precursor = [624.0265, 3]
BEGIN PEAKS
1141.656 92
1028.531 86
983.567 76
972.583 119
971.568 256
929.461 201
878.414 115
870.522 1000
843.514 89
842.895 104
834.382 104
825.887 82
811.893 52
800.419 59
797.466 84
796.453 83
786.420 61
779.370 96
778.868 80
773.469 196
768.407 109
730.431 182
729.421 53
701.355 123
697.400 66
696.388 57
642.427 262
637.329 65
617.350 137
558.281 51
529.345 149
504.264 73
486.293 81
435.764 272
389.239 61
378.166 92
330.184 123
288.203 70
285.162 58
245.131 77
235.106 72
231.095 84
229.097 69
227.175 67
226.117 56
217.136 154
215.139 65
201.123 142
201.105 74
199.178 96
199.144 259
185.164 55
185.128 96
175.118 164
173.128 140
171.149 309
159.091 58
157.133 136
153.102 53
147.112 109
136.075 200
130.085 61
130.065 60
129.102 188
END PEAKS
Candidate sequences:
  VVMIAGGTGITPMLQLIR	99%
PTMs: none
Error: -0.2 ppm
Bond coverage: 10 of 17
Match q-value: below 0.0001
From protein: NADH-cytochrome b5 reductase (100116753, A0A7M7GBZ2)
Residues: 189-206
Protein's organism: Nasonia vitripennis
Measured neutral mass: 1869.058 Da
Order not fixed by the main ion series: I4-G9, Q15-L16
Annotation:
BEGIN PEAKS
1141.656 92 (n/a)
1028.531 86 (n/a)
983.567 76 (n/a)
972.583 119 (n/a)
971.568 256 (y8)
929.461 201 (n/a)
878.414 115 (n/a)
870.522 1000 (y7)
843.514 89 (n/a)
842.895 104 (n/a)
834.382 104 (n/a)
825.887 82 (n/a)
811.893 52 (n/a)
800.419 59 (n/a)
797.466 84 (n/a)
796.453 83 (n/a)
786.420 61 (b9)
779.370 96 (n/a)
778.868 80 (n/a)
773.469 196 (y6)
768.407 109 (b9-18)
730.431 182 (n/a)
729.421 53 (n/a)
701.355 123 (n/a)
697.400 66 (n/a)
696.388 57 (n/a)
642.427 262 (y5)
637.329 65 (n/a)
617.350 137 (n/a)
558.281 51 (n/a)
529.345 149 (y4)
504.264 73 (n/a)
486.293 81 (y8^2+)
435.764 272 (y7^2+)
389.239 61 (n/a)
378.166 92 (n/a)
330.184 123 (b3)
288.203 70 (y2)
285.162 58 (n/a)
245.131 77 (internal MI)
235.106 72 (n/a)
231.095 84 (n/a)
229.097 69 (n/a)
227.175 67 (internal LI)
226.117 56 (n/a)
217.136 154 (internal MI-28)
215.139 65 (internal IT)
201.123 142 (n/a)
201.105 74 (n/a)
199.178 96 (internal LI-28)
199.144 259 (b2)
185.164 55 (n/a)
185.128 96 (internal IA)
175.118 164 (y1)
173.128 140 (n/a)
171.149 309 (a2)
159.091 58 (n/a)
157.133 136 (internal IA-28)
153.102 53 (n/a)
147.112 109 (n/a)
136.075 200 (n/a)
130.085 61 (n/a)
130.065 60 (n/a)
129.102 188 (n/a)
END PEAKS

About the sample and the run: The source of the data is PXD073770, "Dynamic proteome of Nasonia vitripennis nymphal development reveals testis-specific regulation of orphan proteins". The analysed material came from Nasonia vitripennis. The digest was prepared with trypsin. What were the spectra measured on? Q Exactive HF.